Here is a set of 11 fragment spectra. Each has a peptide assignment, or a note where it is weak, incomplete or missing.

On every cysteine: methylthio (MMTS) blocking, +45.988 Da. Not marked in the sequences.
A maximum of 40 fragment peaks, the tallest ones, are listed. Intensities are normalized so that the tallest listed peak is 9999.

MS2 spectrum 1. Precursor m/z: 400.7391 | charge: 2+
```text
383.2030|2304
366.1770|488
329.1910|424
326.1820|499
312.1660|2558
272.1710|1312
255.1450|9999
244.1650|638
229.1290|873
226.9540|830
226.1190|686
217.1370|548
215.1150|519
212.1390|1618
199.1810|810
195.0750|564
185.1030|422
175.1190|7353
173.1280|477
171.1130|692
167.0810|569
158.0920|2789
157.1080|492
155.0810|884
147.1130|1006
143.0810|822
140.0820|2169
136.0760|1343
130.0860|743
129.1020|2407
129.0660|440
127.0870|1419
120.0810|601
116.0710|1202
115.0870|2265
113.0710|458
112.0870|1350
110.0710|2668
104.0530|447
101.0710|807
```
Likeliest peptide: not identified

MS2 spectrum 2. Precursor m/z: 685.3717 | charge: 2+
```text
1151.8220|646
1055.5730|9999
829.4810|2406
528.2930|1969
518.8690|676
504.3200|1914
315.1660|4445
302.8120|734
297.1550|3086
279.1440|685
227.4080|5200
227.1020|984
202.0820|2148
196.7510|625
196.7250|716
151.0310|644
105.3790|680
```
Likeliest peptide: NSIPEPIDPLFK - good
Explained peaks: 202.08 b2; 227.10 int. PE; 297.16 b3-H2O; 315.17 b3; 504.32 y4; 528.29 y9++; 829.48 y7; 1055.57 y9

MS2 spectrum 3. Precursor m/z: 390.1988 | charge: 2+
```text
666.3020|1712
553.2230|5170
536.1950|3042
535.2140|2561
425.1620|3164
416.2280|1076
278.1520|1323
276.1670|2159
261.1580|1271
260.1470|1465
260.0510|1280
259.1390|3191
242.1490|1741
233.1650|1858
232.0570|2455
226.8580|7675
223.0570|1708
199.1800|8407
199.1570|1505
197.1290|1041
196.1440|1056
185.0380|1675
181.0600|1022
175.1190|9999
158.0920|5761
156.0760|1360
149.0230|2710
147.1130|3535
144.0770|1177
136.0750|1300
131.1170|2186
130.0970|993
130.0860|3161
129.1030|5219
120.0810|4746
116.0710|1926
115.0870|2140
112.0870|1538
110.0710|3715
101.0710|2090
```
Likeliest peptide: unidentified

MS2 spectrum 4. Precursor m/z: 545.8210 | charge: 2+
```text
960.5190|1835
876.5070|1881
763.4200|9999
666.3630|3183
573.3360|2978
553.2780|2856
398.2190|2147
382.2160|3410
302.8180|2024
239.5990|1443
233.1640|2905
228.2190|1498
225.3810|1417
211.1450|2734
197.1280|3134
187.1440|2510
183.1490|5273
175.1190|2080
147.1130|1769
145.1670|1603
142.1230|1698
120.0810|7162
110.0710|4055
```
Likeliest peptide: LTLPLFGAMK - good
Explained peaks: 120.08 Imm-F; 147.11 y1; 183.15 int. LP-CO; 187.14 a2; 197.13 b2-H2O; 211.15 int. LP; 382.22 y7++; 553.28 y5; 666.36 y6; 763.42 y7; 876.51 y8; 960.52 y9-NH3

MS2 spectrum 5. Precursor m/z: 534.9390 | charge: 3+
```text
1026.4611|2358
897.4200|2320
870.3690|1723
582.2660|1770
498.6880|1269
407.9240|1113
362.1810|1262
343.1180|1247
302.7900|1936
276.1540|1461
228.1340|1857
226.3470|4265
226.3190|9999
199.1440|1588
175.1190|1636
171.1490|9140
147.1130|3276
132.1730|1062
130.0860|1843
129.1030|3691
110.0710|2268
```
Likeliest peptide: VVQLHEYSEELEK - firm
Explained peaks: 110.07 Imm-H; 129.10 y1-H2O; 130.09 y1-NH3; 147.11 y1; 171.15 a2; 199.14 b2; 228.13 int. VQ; 276.15 y2; 582.27 y9++; 897.42 y7; 1026.46 y8

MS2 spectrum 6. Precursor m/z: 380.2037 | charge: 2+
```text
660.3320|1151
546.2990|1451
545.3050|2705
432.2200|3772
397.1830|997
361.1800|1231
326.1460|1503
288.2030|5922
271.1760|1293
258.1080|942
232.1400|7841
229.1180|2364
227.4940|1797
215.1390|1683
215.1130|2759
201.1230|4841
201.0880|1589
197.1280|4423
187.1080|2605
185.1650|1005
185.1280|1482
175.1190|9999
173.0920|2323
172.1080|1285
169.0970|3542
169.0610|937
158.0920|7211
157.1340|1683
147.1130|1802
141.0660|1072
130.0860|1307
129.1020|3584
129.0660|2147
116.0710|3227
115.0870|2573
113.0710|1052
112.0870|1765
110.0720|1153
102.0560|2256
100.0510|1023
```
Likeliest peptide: VDIAEGR - good
Explained peaks: 102.06 Imm-E; 112.09 Imm-R-NH3; 158.09 y1-NH3; 175.12 y1; 187.11 a2; 215.11 y2-NH3; 232.14 y2; 258.11 int. AEG; 361.18 y3; 432.22 y4; 545.31 y5; 660.33 y6

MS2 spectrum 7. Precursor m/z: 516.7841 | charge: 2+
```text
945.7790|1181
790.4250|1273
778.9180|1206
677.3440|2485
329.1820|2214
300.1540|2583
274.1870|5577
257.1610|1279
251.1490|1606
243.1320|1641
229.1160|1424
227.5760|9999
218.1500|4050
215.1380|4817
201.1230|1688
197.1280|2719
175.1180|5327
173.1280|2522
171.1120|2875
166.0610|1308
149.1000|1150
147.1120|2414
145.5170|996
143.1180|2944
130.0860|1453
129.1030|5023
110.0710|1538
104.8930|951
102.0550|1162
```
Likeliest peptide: not identified

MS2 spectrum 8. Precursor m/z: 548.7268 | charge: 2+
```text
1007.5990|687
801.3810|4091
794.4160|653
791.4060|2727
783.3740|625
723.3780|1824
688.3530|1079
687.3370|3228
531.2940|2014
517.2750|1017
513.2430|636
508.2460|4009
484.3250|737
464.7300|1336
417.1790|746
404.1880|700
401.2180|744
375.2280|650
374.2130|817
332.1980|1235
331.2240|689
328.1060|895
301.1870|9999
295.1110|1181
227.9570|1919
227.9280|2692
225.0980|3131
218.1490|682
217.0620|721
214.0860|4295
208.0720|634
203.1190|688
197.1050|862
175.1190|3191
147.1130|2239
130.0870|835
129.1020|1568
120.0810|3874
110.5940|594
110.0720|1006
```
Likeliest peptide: unidentified

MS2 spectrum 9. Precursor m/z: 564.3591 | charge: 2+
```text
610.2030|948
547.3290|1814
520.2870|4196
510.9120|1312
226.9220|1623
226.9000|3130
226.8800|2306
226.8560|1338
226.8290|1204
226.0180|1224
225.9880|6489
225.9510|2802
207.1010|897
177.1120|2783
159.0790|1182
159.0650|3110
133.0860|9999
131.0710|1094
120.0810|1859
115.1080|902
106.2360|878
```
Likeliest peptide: unknown

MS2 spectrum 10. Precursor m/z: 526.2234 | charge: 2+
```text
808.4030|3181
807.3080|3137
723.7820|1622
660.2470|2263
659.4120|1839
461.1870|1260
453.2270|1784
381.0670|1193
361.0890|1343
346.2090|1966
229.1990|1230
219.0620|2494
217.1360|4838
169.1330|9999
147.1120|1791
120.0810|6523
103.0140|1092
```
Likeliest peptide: LMFSNCYK - fair
Explained peaks: 120.08 Imm-F; 147.11 y1; 217.14 a2; 660.25 y5; 807.31 y6

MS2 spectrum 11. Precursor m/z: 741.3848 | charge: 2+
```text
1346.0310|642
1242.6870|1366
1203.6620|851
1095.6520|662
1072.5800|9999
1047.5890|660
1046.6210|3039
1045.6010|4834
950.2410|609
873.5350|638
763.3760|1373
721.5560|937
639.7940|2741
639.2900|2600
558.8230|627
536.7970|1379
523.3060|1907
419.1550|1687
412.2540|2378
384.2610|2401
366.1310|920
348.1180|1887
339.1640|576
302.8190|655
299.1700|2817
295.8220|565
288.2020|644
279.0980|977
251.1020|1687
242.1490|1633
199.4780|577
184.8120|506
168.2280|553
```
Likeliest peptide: DYSAPVNFISAGLK - tentative
Explained peaks: 242.15 int. AGL; 251.10 a2; 279.10 b2; 348.12 b3-H2O; 366.13 b3; 419.16 b4-H2O; 523.31 y10++; 558.82 y11++; 1045.60 y10; 1203.66 y12

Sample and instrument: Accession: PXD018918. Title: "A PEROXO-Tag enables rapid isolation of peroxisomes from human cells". Species: Homo sapiens. Enzyme: trypsin. The spectra were recorded on Q Exactive HF-X.